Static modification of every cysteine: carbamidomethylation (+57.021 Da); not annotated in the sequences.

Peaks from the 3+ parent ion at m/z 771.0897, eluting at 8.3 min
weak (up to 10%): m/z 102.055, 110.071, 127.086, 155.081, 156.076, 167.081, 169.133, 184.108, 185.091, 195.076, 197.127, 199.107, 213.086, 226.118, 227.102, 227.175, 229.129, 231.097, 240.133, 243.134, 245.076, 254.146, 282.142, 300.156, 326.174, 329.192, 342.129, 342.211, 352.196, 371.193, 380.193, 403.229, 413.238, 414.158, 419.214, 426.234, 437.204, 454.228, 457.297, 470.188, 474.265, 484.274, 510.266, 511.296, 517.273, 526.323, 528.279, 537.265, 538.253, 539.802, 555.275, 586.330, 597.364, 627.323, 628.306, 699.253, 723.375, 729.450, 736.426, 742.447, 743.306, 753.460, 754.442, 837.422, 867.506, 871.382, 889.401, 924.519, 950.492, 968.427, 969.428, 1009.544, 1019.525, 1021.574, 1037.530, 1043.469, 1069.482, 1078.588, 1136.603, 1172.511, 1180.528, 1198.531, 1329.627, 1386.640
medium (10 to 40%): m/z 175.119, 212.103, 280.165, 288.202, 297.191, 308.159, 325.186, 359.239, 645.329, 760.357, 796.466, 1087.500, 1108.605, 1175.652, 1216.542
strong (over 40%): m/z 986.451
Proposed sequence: RPGVSPEGGLSVPGPGAPLEKPGR (confidence 99%)
Modified residues: none; Chemical formula: C101H167N31O31; Precursor mass error: +1.2 ppm; Share of listed intensity explained: 19%; Bonds covered: 13 of 23
Annotation:
1175.65 y12
796.47 y7
175.12 y1
1108.61 a12
1019.53 b11-H2O
837.42 b9
1037.53 b11
1136.60 b12
1078.59 y11
511.30 y10 2+
102.06 immonium E
1009.54 a11
510.27 b11-H2O 2+
539.80 y11 2+
723.38 b7
924.52 y9
329.19 y3
1021.57 y10
950.49 b10
867.51 y8
419.21 b9 2+
586.33 y5

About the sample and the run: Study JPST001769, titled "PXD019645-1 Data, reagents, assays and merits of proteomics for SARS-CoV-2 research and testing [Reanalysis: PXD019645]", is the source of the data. Proteins were digested with trypsin. Spectra were acquired on Orbitrap Fusion Lumos.